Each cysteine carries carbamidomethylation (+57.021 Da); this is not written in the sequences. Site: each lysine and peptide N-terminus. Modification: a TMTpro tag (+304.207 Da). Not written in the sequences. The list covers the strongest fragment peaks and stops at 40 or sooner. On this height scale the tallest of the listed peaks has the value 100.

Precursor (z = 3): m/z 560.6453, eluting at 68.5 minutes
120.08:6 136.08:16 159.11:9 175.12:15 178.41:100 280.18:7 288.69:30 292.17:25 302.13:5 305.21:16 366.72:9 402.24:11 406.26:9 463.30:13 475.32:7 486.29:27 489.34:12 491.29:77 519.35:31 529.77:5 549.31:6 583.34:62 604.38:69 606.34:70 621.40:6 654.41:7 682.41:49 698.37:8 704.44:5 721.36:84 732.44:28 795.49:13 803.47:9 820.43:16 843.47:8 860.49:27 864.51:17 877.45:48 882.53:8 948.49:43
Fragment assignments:
y1 +R: 175.12
y3 +QV: 402.24
y4 +F: 549.31
y5 +G: 606.34
y6 +D: 721.36
y7 +V: 820.43
y8 +G: 877.45
y9 +A: 948.49
b1 +W: 491.29
b2 +L: 604.38
b3 +Q: 732.44
b4 +A: 803.47
b5 +G: 860.49
y10-H2O++: 529.77
b5-NH3: 843.47
a1: 463.30
a3: 704.44
Imm-F: 120.08
intact tag: 305.21
Interpretation: WLQAGVDGFQVR
How sure: high
Formula: C71[13C]7H119N19[15N]2O20 | Calculated monoisotopic mass: 1678.9116 Da | Error: +1.5 ppm | Protein match: Amino acid transporter heavy chain SLC3A2 (SLC3A2, P08195) | Specificity: one end was not made by the enzyme

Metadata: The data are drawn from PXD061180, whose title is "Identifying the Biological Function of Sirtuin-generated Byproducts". Organism(s): Homo sapiens. Experimental condition: strain: HCT116; material: cell lysate; extract: soluble fraction after 48-58 °C heat gradient; multiplexed treatments: water control, O-acetyl-ADP-ribose, ADP-ribose, nicotinamide, NAD, AMP (1 mM each). Protease used: trypsin. MS2 spectra: HCD, acquired on Orbitrap Fusion Lumos.